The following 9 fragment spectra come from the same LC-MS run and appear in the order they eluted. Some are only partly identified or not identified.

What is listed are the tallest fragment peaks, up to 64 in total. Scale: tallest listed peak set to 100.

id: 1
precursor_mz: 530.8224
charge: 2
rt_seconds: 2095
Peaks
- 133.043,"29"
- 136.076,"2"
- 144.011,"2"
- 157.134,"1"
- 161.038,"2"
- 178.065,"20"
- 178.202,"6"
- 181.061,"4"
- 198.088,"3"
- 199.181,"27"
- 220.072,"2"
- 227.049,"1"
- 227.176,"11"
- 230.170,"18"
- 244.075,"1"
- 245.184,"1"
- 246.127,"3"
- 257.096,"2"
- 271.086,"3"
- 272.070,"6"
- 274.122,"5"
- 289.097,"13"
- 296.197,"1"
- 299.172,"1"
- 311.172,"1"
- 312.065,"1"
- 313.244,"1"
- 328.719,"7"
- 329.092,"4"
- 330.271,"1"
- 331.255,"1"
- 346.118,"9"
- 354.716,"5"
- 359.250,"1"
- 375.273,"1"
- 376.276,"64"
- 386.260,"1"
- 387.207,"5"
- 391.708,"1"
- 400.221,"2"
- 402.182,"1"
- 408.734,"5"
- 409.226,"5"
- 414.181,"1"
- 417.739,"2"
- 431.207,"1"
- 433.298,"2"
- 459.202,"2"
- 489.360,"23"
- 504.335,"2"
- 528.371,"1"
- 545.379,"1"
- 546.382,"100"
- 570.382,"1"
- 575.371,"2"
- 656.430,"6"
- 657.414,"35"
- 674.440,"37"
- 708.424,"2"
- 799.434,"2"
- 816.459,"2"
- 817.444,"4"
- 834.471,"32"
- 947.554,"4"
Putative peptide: ILC[Carbamidomethyl]QGLK[TMT6plex] (very strong)
Calculated monoisotopic mass: 1059.6313 Da
Matched intensity: 81%
Peak labels:
| m/z | ion |
|---|---|
| 376.276 | y1+ |
| 489.360 | y2+ |
| 546.382 | y3+ |
| 674.440 | y4+ |
| 834.471 | y5+ |
| 417.739 | y5++ |
| 947.554 | y6+ |
| 227.176 | b2+ |
| 387.207 | b3+ |
| 359.250 | y1-NH3+ |
| 528.371 | y3-H2O+ |
| 656.430 | y4-H2O+ |
| 657.414 | y4-NH3+ |
| 817.444 | y5-NH3+ |
| 409.226 | y5-NH3++ |
| 199.181 | a2+ |
| 246.127 | LC[Carbamidomethyl]-CO internal |
| 274.122 | LC[Carbamidomethyl] internal |
| 289.097 | C[Carbamidomethyl]Q internal |
| 299.172 | QGL internal |
| 346.118 | C[Carbamidomethyl]QG internal |
| 402.182 | LC[Carbamidomethyl]Q internal |
| 459.202 | LC[Carbamidomethyl]QG internal |
| 133.043 | immonium C(cam) |
| 230.170 | whole tag |

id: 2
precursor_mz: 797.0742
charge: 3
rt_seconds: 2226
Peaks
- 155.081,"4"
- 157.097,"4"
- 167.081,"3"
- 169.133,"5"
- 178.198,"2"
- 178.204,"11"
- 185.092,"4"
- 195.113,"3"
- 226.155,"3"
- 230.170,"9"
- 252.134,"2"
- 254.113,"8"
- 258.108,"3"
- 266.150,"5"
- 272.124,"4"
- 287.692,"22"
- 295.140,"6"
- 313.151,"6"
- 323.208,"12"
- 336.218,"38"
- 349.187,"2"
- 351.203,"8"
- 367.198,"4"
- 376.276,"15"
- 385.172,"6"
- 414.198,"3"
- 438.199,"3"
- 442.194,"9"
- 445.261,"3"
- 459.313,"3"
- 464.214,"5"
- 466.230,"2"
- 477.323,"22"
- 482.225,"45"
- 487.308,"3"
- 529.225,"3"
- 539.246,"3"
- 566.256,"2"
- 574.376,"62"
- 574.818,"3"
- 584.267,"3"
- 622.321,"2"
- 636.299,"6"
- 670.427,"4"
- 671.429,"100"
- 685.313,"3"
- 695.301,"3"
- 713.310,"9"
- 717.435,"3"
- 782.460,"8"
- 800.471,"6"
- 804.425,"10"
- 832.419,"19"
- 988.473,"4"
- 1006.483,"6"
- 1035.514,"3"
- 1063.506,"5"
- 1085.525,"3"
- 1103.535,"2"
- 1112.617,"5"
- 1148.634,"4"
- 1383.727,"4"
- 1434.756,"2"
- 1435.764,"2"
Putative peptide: SSPPATDPGPVPSSPSQEPPTK[TMT6plex] (moderate); alternatively SSPPATDGPPVPSSPSQEPPTK[TMT6plex] (very weak)
The order of two neighbouring residues is in doubt.
Peak labels for the first candidate:
| m/z | ion |
|---|---|
| 376.276 | y1+ |
| 477.323 | y2+ |
| 574.376 | y3+ |
| 287.692 | y3++ |
| 671.429 | y4+ |
| 336.218 | y4++ |
| 800.471 | y5+ |
| 1112.617 | y8+ |
| 1383.727 | y11+ |
| 272.124 | b3+ |
| 1006.483 | b11+ |
| 1103.535 | b12+ |
| 459.313 | y2-H2O+ |
| 782.460 | y5-H2O+ |
| 254.113 | b3-H2O+ |
| 988.473 | b11-H2O+ |
| 1085.525 | b12-H2O+ |
| 155.081 | PG internal |
| 157.097 | SP-CO internal |
| 167.081 | SP-H2O internal |
| 185.092 | SP internal |
| 195.113 | PP internal |
| 252.134 | PGP internal |
| 258.108 | QE internal |
| 266.150 | PPA internal |
| 295.140 | PSQ-H2O internal |
| 313.151 | PSQ internal |
| 351.203 | PGPV internal |
| 367.198 | PPAT internal |
| 385.172 | PATD internal |
| 442.194 | PSQE internal |
| 482.225 | PPATD internal |
| 539.246 | PSQEP internal |
| 584.267 | PSSPSQ internal |
| 636.299 | PSQEPP internal |
| 230.170 | whole tag |

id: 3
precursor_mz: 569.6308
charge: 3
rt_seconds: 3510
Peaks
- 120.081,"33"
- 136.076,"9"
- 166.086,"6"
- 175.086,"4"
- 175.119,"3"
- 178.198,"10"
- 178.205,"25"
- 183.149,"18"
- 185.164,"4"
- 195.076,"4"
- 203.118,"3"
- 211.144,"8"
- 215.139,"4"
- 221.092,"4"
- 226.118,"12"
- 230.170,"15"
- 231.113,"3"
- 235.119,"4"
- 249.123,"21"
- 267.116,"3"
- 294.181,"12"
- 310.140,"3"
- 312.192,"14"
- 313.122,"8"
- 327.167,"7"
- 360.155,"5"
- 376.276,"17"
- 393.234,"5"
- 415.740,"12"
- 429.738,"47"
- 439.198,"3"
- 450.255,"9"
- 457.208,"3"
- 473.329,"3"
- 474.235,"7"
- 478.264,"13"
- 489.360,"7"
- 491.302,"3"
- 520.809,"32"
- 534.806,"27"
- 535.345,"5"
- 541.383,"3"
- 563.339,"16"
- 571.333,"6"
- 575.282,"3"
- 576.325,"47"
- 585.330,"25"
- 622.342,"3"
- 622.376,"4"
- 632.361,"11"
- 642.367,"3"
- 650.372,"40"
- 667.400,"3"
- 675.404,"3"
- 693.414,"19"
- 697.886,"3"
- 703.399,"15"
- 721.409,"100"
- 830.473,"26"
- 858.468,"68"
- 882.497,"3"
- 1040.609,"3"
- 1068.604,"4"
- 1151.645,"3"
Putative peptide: [TMT6plex]-YGLSAHPITPQM[Oxidation]F (very strong)
Calculated monoisotopic mass: 1705.8701 Da
Matched intensity: 79%
Peak labels:
| m/z | ion |
|---|---|
| 166.086 | y1+ |
| 313.122 | y2+ |
| 393.234 | b1+ |
| 450.255 | b2+ |
| 563.339 | b3+ |
| 650.372 | b4+ |
| 721.409 | b5+ |
| 858.468 | b6+ |
| 429.738 | b6++ |
| 478.264 | b7++ |
| 1068.604 | b8+ |
| 534.806 | b8++ |
| 585.330 | b9++ |
| 697.886 | b11++ |
| 249.123 | y2-CH4SO+ |
| 474.235 | y4-CH4SO+ |
| 575.282 | y5-CH4SO+ |
| 632.361 | b4-H2O+ |
| 703.399 | b5-H2O+ |
| 1151.645 | b9-H2O+ |
| 576.325 | b9-H2O++ |
| 535.345 | a3+ |
| 622.376 | a4+ |
| 693.414 | a5+ |
| 830.473 | a6+ |
| 1040.609 | a8+ |
| 183.149 | PI-CO internal |
| 211.144 | PI internal |
| 215.139 | IT internal |
| 226.118 | PQ internal |
| 235.119 | HP internal |
| 294.181 | PIT-H2O internal |
| 312.192 | PIT internal |
| 327.167 | TPQ internal |
| 120.081 | immonium F |
| 136.076 | immonium Y |
| 230.170 | whole tag |

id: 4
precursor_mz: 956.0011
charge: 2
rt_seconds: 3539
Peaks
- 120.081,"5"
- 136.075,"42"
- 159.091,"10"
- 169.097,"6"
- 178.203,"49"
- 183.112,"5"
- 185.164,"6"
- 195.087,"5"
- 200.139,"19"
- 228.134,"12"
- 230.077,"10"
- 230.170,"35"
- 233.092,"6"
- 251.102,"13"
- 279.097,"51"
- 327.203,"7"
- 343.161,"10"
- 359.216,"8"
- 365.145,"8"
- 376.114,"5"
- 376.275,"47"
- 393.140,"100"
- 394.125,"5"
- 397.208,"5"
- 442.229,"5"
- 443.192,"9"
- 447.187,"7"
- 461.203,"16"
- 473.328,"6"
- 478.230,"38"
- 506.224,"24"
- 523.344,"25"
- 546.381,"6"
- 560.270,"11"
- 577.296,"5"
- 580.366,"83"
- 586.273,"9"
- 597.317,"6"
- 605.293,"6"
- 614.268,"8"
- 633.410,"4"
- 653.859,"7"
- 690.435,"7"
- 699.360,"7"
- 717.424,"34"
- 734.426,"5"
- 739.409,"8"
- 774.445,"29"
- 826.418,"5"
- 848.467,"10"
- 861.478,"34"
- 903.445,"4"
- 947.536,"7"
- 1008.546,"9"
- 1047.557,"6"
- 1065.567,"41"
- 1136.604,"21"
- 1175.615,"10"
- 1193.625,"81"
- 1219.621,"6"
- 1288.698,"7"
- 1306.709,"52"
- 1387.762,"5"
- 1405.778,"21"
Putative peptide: YDNIVIGAGFSGHGFK[TMT6plex] (very strong)
Calculated monoisotopic mass: 1909.9889 Da
Matched intensity: 80%
Peak labels:
| m/z | ion |
|---|---|
| 376.275 | y1+ |
| 523.344 | y2+ |
| 580.366 | y3+ |
| 717.424 | y4+ |
| 774.445 | y5+ |
| 861.478 | y6+ |
| 1008.546 | y7+ |
| 1065.567 | y8+ |
| 1136.604 | y9+ |
| 1193.625 | y10+ |
| 597.317 | y10++ |
| 1306.709 | y11+ |
| 653.859 | y11++ |
| 1405.778 | y12+ |
| 279.097 | b2+ |
| 393.140 | b3+ |
| 506.224 | b4+ |
| 605.293 | b5+ |
| 1047.557 | y8-H2O+ |
| 1175.615 | y10-H2O+ |
| 1288.698 | y11-H2O+ |
| 1387.762 | y12-H2O+ |
| 376.114 | b3-NH3+ |
| 251.102 | a2+ |
| 365.145 | a3+ |
| 478.230 | a4+ |
| 577.296 | a5+ |
| 195.087 | GH internal |
| 200.139 | NI-CO internal |
| 228.134 | NI internal |
| 230.077 | DN internal |
| 327.203 | NIV internal |
| 343.161 | DNI internal |
| 442.229 | DNIV internal |
| 120.081 | immonium F |
| 136.075 | immonium Y |
| 230.170 | whole tag |

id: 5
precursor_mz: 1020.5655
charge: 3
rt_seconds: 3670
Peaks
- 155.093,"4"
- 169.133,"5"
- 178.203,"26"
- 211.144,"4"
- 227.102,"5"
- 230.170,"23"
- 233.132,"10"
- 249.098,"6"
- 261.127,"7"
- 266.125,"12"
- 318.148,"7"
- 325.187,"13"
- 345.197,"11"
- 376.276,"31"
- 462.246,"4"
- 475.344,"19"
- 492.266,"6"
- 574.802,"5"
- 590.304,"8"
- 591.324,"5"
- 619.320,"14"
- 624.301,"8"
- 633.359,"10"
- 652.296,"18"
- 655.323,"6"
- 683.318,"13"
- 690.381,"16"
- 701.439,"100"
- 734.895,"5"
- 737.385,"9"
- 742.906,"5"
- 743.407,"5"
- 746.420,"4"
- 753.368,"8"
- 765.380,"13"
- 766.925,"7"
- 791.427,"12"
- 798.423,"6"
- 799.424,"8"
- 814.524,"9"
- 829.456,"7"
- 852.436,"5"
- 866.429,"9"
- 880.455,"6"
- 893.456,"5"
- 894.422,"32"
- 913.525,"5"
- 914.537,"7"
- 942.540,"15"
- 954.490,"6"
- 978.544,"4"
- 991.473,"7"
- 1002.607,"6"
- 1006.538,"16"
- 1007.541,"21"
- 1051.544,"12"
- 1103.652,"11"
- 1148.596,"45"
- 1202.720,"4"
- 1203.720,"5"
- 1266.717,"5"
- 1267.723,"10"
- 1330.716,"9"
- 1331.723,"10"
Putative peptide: M[Oxidation]IGLDHPLIPVQHQYVVTSTIPEVK[TMT6plex] (very strong)
Calculated monoisotopic mass: 3058.6728 Da
Matched intensity: 50%
Peak labels:
| m/z | ion |
|---|---|
| 376.276 | y1+ |
| 475.344 | y2+ |
| 701.439 | y4+ |
| 814.524 | y5+ |
| 1002.607 | y7+ |
| 1103.652 | y8+ |
| 1202.720 | y9+ |
| 261.127 | b2+ |
| 318.148 | b3+ |
| 683.318 | b6+ |
| 893.456 | b8+ |
| 1006.538 | b9+ |
| 1330.716 | b12+ |
| 798.423 | b14++ |
| 619.320 | b6-CH4SO+ |
| 829.456 | b8-CH4SO+ |
| 942.540 | b9-CH4SO+ |
| 1266.717 | b12-CH4SO+ |
| 233.132 | a2+ |
| 655.323 | a6+ |
| 978.544 | a9+ |
| 325.187 | PVQ internal |
| 462.246 | PVQH internal |
| 590.304 | PVQHQ internal |
| 753.368 | PVQHQY internal |
| 230.170 | whole tag |
| 1203.720 | y9+ M+1 |
| 1331.723 | b12+ M+1 |

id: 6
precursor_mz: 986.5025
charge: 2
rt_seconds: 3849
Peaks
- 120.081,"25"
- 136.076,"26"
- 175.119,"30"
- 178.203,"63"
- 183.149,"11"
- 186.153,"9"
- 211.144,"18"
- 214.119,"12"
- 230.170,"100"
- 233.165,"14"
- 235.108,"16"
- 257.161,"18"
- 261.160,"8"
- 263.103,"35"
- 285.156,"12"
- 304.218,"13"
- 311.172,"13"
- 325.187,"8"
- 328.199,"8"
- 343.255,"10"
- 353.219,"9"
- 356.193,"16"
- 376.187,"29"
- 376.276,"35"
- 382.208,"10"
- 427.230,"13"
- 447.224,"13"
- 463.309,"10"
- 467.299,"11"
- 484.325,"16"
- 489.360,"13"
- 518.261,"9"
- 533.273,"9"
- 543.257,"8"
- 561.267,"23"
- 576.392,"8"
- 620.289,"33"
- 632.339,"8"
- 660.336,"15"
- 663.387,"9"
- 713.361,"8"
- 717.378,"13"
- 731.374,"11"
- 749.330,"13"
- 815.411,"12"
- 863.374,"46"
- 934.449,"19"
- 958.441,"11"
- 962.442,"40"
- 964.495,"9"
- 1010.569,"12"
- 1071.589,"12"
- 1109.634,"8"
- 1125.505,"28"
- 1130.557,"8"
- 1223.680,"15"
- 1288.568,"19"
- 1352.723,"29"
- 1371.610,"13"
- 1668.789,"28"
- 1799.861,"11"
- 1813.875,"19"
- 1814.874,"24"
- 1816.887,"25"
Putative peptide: [TMT6plex]-GW[Dioxidation]DENVYYTVPLVR (strong)
Calculated monoisotopic mass: 1970.9941 Da
Matched intensity: 43%
Peak labels:
| m/z | ion |
|---|---|
| 175.119 | y1+ |
| 484.325 | y4+ |
| 1010.569 | y8+ |
| 1109.634 | y9+ |
| 1223.680 | y10+ |
| 1352.723 | y11+ |
| 620.289 | b3+ |
| 749.330 | b4+ |
| 863.374 | b5+ |
| 962.442 | b6+ |
| 1125.505 | b7+ |
| 1288.568 | b8+ |
| 257.161 | y2-NH3+ |
| 467.299 | y4-NH3+ |
| 1668.789 | y13-NH3+ |
| 1371.610 | b9-H2O+ |
| 934.449 | a6+ |
| 136.076 | immonium Y |
| 230.170 | whole tag |

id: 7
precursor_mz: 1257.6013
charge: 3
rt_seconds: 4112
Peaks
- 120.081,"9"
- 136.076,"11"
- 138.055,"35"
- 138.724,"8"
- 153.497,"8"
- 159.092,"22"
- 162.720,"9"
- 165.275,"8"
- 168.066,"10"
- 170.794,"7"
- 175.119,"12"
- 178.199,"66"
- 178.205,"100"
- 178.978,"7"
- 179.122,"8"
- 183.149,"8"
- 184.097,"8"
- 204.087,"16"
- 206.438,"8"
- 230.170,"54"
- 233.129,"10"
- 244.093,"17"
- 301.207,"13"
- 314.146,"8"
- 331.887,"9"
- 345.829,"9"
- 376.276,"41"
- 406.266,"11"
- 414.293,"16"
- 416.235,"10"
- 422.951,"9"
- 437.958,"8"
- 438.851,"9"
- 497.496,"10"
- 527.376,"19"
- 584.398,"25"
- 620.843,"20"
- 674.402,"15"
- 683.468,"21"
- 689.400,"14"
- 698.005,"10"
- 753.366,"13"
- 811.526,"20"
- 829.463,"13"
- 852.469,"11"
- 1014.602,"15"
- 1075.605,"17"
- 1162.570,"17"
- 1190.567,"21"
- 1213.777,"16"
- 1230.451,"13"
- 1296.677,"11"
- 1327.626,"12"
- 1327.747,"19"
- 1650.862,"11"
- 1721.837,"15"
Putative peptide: [TMT6plex]-AILGVQEENGAWSC[Carbamidomethyl]LPLTC[Carbamidomethyl]DHNAWNEAELSR isolated at M+1 (weak); alternatively [TMT6plex]-AILGVQEENGAWSC[Carbamidomethyl]LPLTC[Carbamidomethyl]DHN[Deamidated]AWNEAELSR (very weak); alternatively [TMT6plex]-AILGVQEENGAWSC[Carbamidomethyl]LPLTC[Carbamidomethyl]DHNAWN[Deamidated]EAELSR (very weak)
The 1 Da shift has two readings: isotope or deamidation.
Peak labels for the first candidate:
| m/z | ion |
|---|---|
| 175.119 | y1+ |
| 301.207 | b1+ |
| 414.293 | b2+ |
| 527.376 | b3+ |
| 584.398 | b4+ |
| 683.468 | b5+ |
| 811.526 | b6+ |
| 159.092 | immonium W |
| 230.170 | whole tag |

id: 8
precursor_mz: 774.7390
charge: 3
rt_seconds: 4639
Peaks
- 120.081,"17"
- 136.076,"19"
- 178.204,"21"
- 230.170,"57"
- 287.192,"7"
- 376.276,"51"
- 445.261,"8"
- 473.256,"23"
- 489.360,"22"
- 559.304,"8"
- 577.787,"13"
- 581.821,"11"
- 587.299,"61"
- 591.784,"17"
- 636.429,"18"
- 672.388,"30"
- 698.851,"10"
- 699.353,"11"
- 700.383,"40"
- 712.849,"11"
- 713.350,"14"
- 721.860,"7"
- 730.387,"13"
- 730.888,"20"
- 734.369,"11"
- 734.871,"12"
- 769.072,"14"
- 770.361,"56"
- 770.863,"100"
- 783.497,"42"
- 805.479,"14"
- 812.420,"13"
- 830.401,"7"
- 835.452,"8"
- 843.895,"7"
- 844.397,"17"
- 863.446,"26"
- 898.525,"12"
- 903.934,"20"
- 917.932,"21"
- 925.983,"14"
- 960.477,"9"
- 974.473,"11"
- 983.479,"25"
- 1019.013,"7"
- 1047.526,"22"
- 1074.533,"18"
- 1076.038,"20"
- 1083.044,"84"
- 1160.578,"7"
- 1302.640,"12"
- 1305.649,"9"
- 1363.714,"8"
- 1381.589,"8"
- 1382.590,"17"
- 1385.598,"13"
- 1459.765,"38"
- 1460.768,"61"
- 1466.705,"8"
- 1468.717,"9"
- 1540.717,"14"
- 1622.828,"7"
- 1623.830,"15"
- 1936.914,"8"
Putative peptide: [TMT6plex]-GGENIYPAELEDFFLK[TMT6plex], carrying a sodium ion in place of a proton (+21.982 Da) at an undetermined site (strong)
Peak labels:
| m/z | ion |
|---|---|
| 376.276 | y1+ |
| 489.360 | y2+ |
| 636.429 | y3+ |
| 783.497 | y4+ |
| 898.525 | y5+ |
| 581.821 | y7++ |
| 1459.765 | y10+ |
| 730.387 | y10++ |
| 1622.828 | y11+ |
| 287.192 | b1+ |
| 473.256 | b3+ |
| 587.299 | b4+ |
| 700.383 | b5+ |
| 863.446 | b6+ |
| 1160.578 | b9+ |
| 445.261 | a3+ |
| 559.304 | a4+ |
| 672.388 | a5+ |
| 835.452 | a6+ |
| 769.072 | parent-NH3+++ |
| 120.081 | immonium F |
| 136.076 | immonium Y |
| 230.170 | whole tag |
| 730.888 | y10++ M+1 |
| 1460.768 | y10+ M+1 |

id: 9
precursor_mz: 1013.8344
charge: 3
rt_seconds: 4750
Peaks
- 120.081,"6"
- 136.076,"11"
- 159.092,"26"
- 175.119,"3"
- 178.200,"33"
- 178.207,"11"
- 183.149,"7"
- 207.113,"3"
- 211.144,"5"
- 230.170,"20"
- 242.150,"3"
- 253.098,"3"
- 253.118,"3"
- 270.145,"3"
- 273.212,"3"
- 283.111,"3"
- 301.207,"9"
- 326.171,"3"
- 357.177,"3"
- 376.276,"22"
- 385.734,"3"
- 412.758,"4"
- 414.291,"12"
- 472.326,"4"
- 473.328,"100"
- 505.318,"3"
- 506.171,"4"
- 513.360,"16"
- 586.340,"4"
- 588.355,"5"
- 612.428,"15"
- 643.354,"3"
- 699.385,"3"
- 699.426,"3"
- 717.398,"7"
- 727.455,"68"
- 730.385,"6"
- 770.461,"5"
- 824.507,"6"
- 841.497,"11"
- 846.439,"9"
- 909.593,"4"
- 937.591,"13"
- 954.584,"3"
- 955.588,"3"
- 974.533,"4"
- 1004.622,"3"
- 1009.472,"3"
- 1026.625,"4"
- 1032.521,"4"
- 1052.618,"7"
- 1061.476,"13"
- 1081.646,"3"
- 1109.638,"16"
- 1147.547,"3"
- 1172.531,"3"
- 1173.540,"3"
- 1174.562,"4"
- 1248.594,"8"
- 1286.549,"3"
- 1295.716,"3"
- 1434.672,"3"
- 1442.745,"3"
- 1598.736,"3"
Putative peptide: [TMT6plex]-AIVVDPLN[Deamidated]GWM[Oxidation]YWTDWEEDPK[TMT6plex] (very strong)
Calculated monoisotopic mass: 3038.4778 Da
Matched intensity: 71%
Peak labels:
| m/z | ion |
|---|---|
| 376.276 | y1+ |
| 473.328 | y2+ |
| 588.355 | y3+ |
| 717.398 | y4+ |
| 846.439 | y5+ |
| 1032.521 | y6+ |
| 1147.547 | y7+ |
| 1248.594 | y8+ |
| 1434.672 | y9+ |
| 301.207 | b1+ |
| 414.291 | b2+ |
| 513.360 | b3+ |
| 612.428 | b4+ |
| 727.455 | b5+ |
| 824.507 | b6+ |
| 937.591 | b7+ |
| 1052.618 | b8+ |
| 1109.638 | b9+ |
| 1295.716 | b10+ |
| 1442.745 | b11+ |
| 699.385 | y4-H2O+ |
| 273.212 | a1+ |
| 909.593 | a7+ |
| 1081.646 | a9+ |
| 183.149 | PL-CO internal |
| 211.144 | PL internal |
| 326.171 | DPL internal |
| 506.171 | N[Deamidated]GWM[Oxidation] internal |
| 136.076 | immonium Y |
| 159.092 | immonium W |
| 230.170 | whole tag |

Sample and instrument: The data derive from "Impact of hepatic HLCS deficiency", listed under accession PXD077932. Sample origin: Mus musculus. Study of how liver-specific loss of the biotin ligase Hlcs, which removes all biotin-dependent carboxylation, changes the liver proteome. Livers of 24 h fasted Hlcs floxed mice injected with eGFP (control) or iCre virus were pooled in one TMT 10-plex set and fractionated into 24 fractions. Sample details: run type: fraction series; material: liver; genotype: Hlcs floxed; time: 24 h fasted; tmt mix: eGFP-injected control and iCre-injected Hlcs liver knockout; fraction: 4. Protein cleavage by trypsin. Mass spectrometer: Orbitrap Fusion Lumos. Fragmentation method: HCD.